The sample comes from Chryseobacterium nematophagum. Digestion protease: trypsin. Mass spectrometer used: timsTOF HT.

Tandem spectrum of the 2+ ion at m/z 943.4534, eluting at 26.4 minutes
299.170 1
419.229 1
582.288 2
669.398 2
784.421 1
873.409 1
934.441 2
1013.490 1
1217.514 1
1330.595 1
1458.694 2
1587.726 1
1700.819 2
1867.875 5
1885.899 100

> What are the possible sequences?
NAIEKIDNDQYYGQSK
ID confidence: 0.99
Could also be: -

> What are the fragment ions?
419.229 is y(4); 582.288 is y(5); 873.409 is y(7); 1217.514 is y(10); 1330.595 is y(11); 1458.694 is y(12); 1587.726 is y(13); 1700.819 is y(14); 299.170 is b(3); 669.398 is b(6); 784.421 is b(7); 1013.490 is b(9); 934.441 is prec-H2O++; 1885.899 is prec

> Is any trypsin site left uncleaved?
1 missed: after K5.

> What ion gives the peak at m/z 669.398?
Peak m/z 669.398 -> b(6): the first 6 residues (NAIEKI), charge 1+.